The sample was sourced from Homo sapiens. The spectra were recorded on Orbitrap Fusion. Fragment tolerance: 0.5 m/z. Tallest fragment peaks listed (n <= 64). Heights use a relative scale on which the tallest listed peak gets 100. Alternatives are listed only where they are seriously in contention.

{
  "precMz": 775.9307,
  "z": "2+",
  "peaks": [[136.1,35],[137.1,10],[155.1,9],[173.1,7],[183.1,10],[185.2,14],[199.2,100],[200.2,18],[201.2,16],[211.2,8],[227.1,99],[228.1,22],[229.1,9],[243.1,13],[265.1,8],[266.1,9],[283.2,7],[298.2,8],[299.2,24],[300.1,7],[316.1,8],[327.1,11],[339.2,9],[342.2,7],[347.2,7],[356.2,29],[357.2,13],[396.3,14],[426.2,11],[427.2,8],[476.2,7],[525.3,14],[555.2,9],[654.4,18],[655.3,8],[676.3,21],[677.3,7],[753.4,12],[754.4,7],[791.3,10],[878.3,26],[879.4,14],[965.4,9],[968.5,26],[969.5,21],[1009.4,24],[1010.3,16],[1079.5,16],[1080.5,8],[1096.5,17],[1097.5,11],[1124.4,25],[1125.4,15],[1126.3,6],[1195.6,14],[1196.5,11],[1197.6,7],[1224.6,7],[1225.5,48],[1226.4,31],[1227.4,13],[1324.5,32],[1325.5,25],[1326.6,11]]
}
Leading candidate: LLEVQSQVEELQK(+8) (confidence 99%)
Modifications: a heavy SILAC label on K13
Elemental formula: C61[13C]6H115N15[15N]2O24
Monoisotopic mass: 1549.8443 Da
Mass error: +1.6 ppm
Share of listed intensity explained: 44%
Source protein: Protein Hook homolog 3 (HOOK3, Q86VS8)
Position in protein: 517-529
Observed mass: 1549.847 Da
Assignments: 155.1 = y1, 199.2 = a2, 227.1 = b2, 265.1 = y2-H2O, 266.1 = y2-NH3, 283.2 = y2, 339.2 = b3-NH3, 356.2 = b3, 396.3 = y3, 525.3 = y4, 555.2 = a5, 654.4 = y5, 655.3 = y5 iso1, 753.4 = y6, 754.4 = y6 iso1, 968.5 = y8, 1096.5 = y9, 1097.5 = y9 iso1, 1195.6 = y10, 1196.5 = y10 iso1, 1324.5 = y11, 1325.5 = y11 iso1